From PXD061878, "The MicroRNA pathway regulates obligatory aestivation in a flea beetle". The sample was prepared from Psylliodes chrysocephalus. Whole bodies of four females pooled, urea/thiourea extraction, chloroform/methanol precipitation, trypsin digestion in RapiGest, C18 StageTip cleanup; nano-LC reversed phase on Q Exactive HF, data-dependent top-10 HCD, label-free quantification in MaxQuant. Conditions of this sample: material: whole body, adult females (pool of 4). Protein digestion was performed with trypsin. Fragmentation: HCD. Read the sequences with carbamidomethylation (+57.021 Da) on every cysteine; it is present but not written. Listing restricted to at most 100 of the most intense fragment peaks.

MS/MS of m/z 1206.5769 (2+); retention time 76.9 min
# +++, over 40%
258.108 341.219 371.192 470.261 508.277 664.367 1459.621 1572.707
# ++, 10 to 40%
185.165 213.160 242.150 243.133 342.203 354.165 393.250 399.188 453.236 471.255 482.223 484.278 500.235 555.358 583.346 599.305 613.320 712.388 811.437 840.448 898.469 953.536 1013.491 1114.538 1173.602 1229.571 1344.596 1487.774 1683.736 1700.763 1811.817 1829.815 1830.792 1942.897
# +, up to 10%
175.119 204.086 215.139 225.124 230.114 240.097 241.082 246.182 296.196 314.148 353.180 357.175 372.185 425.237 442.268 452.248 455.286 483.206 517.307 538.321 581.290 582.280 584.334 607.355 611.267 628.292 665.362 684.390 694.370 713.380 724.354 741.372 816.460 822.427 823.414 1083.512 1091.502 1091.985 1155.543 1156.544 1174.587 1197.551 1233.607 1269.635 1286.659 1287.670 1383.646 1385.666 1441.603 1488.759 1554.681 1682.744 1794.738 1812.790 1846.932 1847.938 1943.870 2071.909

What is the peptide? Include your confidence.
VLQELEQIDDDTDSFGVDFVK, very strong

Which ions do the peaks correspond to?
246.18 = y2+ | 393.25 = y3+ | 508.28 = y4+ | 664.37 = y6+ | 811.44 = y7+ | 898.47 = y8+ | 1013.49 = y9+ | 1114.54 = y10+ | 1229.57 = y11+ | 1344.60 = y12+ | 1459.62 = y13+ | 1572.71 = y14+ | 1700.76 = y15+ | 1829.82 = y16+ | 1942.90 = y17+ | 213.16 = b2+ | 341.22 = b3+ | 470.26 = b4+ | 583.35 = b5+ | 712.39 = b6+ | 840.45 = b7+ | 953.54 = b8+ | 1441.60 = y13-H2O+ | 1682.74 = y15-H2O+ | 1683.74 = y15-NH3+ | 1812.79 = y16-NH3+ | 1091.50 = y19-H2O++ | 1091.99 = y19-NH3++ | 452.25 = b4-H2O+ | 453.24 = b4-NH3+ | 823.41 = b7-NH3+ | 185.17 = a2+ | 442.27 = a4+ | 684.39 = a6+ | 215.14 = internal EL-CO | 225.12 = internal EL-H2O | 230.11 = internal QE-CO | 240.10 = internal QE-H2O | 242.15 = internal LQ | 243.13 = internal EL | 258.11 = internal QE | 353.18 = internal LQE-H2O | 357.18 = internal QID | 371.19 = internal LQE | 484.28 = internal LQEL | 500.24 = internal QELE

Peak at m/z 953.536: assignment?
Ion b8+ is the peak at m/z 953.536: the first 8 residues (VLQELEQI), charge 1+.

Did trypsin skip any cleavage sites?
It has none.

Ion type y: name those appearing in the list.
y2, y3, y4, y6, y7, y8, y9, y10, y11, y12, y13, y14, y15, y16 and y17.

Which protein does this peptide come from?
Thioredoxin domain-containing protein (PSYICH_LOCUS13822, A0A9P0DBS1), residues 60 to 80.